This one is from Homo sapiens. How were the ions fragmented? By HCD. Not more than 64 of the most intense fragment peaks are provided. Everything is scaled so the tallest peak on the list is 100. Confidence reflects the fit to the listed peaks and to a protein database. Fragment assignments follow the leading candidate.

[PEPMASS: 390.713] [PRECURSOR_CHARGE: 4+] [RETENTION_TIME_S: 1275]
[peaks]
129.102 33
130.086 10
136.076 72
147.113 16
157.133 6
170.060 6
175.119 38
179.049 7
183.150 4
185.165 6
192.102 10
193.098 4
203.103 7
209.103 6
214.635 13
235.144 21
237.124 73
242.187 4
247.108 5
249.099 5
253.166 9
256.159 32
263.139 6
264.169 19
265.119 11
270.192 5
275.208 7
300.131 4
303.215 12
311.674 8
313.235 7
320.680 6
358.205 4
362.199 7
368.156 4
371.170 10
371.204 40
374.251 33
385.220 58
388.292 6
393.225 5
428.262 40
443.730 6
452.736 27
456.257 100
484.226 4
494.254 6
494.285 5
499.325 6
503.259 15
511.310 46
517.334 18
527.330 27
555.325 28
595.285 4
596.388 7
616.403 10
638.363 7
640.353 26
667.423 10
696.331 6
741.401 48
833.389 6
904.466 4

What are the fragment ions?
b4 456.257; internal-TY-CO 237.124; Y immonium 136.076; b3 385.220; y6 741.401; y4 511.310; y6++ 371.204; a4 428.262; y1 175.119; y3 374.251; y4++ 256.159; b5 555.325; y7++ 452.736; a5 527.330; y5 640.353; y8++ 503.259; y2 303.215; internal-TY 265.119; b2-NH3 253.166; y5-H2O++ 311.674; y6-H2O++ 362.199; b6-H2O 638.363; y7-H2O++ 443.730; y5++ 320.680; internal-HA 209.103; y8-H2O++ 494.254; y4-NH3 494.285; b2 270.192; internal-TY-H2O 247.108; internal-TEH 368.156; y7 904.466

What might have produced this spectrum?
IRDAVTYTEHAKR
Est. probability: 99%

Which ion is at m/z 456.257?
Assignment for m/z 456.257: b4, i.e. the first 4 residues (IRDA), charge 1+.

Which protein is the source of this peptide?
Histone H4 (H4C1, P62805), residues 67 to 79.

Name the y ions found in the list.
y1, y2, y3, y4, y5, y6, y7 and y8.